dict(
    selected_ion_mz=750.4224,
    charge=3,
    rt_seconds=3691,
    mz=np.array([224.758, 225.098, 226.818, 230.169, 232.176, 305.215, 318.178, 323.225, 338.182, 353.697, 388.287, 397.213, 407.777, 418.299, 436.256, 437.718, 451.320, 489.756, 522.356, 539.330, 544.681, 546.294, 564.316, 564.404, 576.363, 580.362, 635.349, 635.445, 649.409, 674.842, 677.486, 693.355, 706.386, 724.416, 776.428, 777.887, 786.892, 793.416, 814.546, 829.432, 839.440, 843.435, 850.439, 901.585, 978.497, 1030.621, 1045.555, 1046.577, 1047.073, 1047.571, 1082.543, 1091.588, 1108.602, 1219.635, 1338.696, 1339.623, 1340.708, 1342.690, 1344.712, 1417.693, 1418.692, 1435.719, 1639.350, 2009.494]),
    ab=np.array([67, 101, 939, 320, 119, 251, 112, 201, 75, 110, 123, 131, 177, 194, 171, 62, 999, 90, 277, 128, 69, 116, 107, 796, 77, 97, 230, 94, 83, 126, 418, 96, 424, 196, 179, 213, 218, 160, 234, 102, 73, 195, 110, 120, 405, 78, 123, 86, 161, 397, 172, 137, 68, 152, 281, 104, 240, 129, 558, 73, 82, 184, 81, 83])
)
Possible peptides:
* (+304.21)-MQAASGQLQQ(+0.98)SHLLK(+304.21) (0.98)
Modified residues: a TMTpro tag on the N-terminus, deamidation on Q10 and a TMTpro tag on K15
Monoisotopic mass: 2248.2495 Da
Precursor mass error: -1.8 ppm
Share of listed intensity explained: 48%
Bonds covered: 14 of 14
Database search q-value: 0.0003
Measured neutral mass: 2248.245 Da
Fragment matches:
225.098	internal SH
305.215	intact tag
338.182	internal SHL
407.777	y4++
436.256	b1
451.320	y1
564.316	b2
564.404	y2
635.349	b3
677.486	y3
706.386	b4
777.887	b12-H2O++
786.892	b12++
793.416	b5
814.546	y4
843.435	b13++
850.439	b6
901.585	y5
978.497	b7
1030.621	y6
1091.588	b8
1219.635	b9
1417.693	b11-H2O
1418.692	b11-NH3
1435.719	b11

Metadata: The protein sample was treated with trypsin for digestion. Instrument of acquisition: Orbitrap Fusion Lumos.